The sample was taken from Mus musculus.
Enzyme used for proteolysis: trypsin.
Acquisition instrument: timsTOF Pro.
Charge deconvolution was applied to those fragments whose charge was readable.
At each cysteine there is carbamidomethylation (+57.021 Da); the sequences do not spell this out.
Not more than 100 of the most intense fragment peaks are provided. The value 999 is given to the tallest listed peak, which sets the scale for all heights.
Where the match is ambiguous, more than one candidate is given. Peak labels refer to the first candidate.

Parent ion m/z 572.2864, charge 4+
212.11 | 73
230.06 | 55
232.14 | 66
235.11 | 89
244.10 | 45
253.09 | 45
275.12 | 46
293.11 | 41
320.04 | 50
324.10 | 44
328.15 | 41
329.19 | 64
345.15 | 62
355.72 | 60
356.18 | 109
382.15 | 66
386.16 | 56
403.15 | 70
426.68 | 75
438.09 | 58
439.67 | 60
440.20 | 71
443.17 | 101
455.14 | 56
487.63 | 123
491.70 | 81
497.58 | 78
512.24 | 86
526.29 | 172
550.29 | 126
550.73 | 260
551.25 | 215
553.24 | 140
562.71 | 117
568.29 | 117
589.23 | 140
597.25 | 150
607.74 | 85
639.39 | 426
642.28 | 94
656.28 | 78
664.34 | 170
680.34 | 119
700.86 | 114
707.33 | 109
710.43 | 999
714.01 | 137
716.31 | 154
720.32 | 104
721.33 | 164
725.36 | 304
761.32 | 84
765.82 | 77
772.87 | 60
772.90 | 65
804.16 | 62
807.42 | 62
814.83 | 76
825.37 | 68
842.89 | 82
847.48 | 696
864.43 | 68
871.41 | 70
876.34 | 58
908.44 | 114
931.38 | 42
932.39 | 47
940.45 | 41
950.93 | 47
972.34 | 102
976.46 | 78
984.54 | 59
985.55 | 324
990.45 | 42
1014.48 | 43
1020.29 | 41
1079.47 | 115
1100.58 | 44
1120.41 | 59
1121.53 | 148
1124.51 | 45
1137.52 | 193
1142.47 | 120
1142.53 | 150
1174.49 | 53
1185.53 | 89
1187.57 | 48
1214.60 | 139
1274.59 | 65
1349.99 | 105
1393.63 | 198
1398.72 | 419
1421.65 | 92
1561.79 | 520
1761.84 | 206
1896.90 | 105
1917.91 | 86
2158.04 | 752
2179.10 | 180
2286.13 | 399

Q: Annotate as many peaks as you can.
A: 639.39 is y5, 710.43 is y6, 355.72 is y6(2+), 847.48 is y7, 984.54 is y8, 550.29 is y9(2+), 1214.60 is y10, 664.34 is y11(2+), 1398.72 is y12, 1561.79 is y13, 2158.04 is y19, 725.36 is b7, 1187.57 is b11, 720.32 is b13(2+), 772.90 is y13-NH3(2+), 1896.90 is y16-H2O, 1421.65 is b13-H2O, 940.45 is b17-H2O(2+), 2286.13 is p

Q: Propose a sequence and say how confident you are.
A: KSGVTDHYALDDHHALHLTR
Estimated probability: 99%

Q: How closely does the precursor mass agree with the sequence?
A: m/z (calc) = 572.2898; error = -6.0 ppm.

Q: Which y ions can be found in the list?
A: y5, y6, y7, y8, y9, y10, y11, y12, y13 and y19.